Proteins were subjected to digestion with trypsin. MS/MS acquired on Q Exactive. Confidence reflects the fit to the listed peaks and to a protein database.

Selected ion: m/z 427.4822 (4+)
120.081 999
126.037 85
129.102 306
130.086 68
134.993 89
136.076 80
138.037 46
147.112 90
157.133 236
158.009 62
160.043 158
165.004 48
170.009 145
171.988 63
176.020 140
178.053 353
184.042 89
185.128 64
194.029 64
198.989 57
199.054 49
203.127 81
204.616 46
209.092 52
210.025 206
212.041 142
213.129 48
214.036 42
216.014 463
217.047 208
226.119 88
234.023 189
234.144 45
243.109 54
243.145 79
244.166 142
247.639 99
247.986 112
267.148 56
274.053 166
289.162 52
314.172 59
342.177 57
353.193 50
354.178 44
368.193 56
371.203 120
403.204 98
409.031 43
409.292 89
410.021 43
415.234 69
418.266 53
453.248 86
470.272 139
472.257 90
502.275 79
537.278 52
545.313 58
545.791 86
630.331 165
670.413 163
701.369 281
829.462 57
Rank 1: KNQVFFNKAQVNNR - very high
Formula: C75H119N25O21 | Calculated monoisotopic mass: 1705.9012 Da | Share of listed intensity explained: 35% | Bonds covered: 11 of 13 | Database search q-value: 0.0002 | Order not shown by the fragments: K1-N2, N13-R14
Marked peaks:
immonium F: 120.081
y6: 701.369
y5: 630.331
b4: 470.272
b3: 371.203
y3: 403.204
y8²⁺: 472.257
b2-NH3: 226.119
b4-NH3: 453.248
y9²⁺: 545.791
b2: 243.145
y4: 502.275
y7²⁺: 415.234
y7: 829.462
internal NQV: 342.177
y2: 289.162
y9-NH3²⁺: 537.278
b3-H2O: 353.193
b3-NH3: 354.178